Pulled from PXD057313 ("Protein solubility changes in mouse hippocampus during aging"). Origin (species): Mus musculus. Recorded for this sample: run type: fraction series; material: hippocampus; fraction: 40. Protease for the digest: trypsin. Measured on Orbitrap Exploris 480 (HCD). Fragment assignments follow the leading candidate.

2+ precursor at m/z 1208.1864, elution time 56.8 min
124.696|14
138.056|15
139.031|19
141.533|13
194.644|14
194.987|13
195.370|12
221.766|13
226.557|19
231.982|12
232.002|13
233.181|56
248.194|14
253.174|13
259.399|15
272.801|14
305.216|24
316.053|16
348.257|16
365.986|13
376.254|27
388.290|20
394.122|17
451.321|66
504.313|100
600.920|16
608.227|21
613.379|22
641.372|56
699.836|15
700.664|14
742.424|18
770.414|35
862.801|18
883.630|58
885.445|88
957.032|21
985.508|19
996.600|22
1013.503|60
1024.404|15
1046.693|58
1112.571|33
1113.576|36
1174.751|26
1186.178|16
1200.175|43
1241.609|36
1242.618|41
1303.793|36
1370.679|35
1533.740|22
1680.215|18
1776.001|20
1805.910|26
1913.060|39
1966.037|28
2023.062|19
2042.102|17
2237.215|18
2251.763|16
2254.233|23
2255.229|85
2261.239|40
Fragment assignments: y1 (451.321) | y2 (883.630) | y3 (1046.693) | y4 (1174.751) | y5 (1303.793) | b1 (376.254) | b2 (504.313) | b3 (641.372) | b4 (770.414) | b5 (885.445) | b6 (1013.503) | b7 (1112.571) | b8 (1241.609) | a1 (348.257) | a3 (613.379) | a4 (742.424) | a6 (985.508) | cleaved tag (305.216) | b7 iso1 (1113.576) | b8 iso1 (1242.618)
Candidates, best first:
#1 [TMTpro]-AQHEDQVEQYK[TMTpro]K[TMTpro] | 99%
Mods: a TMTpro tag on the N-terminus, a TMTpro tag on K11 and a TMTpro tag on K12 | Error: +8.6 ppm | Intensity explained: 47% | Bonds covered: 11 of 11 | Protein: Prelamin-A/C (Lmna, P48678) | Precursor neutral mass: 2414.358 Da | Stretches of unproven order: none